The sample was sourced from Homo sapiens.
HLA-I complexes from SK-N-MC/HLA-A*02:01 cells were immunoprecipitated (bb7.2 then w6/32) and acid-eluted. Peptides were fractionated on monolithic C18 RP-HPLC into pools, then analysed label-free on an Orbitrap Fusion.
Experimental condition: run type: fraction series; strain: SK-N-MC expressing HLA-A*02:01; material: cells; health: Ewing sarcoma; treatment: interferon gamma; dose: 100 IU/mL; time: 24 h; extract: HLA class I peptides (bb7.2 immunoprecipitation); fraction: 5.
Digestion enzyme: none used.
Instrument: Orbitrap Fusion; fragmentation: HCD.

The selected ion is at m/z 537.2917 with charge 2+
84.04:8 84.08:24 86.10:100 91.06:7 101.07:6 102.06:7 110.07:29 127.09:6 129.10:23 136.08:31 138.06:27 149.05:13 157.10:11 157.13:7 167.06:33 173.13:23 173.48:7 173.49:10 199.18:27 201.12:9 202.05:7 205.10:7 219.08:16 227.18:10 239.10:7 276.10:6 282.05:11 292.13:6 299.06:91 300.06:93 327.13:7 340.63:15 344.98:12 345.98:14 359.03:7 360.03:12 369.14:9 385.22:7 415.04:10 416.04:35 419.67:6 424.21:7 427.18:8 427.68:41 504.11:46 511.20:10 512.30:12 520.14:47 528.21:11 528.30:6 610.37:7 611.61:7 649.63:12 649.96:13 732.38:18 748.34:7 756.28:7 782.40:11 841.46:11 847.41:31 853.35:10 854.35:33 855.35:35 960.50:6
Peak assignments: 512.30 -> y4 | 732.38 -> y6 +GY | 847.41 -> y7 +D | 424.21 -> y7^2+ | 960.50 -> y8 +L | 227.18 -> b2 +LL | 199.18 -> a2 | 86.10 -> immonium L/I | 110.07 -> immonium H | 136.08 -> immonium Y
Peptide call: LLDGYTHRV (98%)
Mods: none
Molecular formula: C48H76N14O14
Share of listed intensity explained: 23%
Bond coverage: 4 of 8
Protein match: Kremen protein 1 (KREMEN1, Q96MU8)
Taxon: Homo sapiens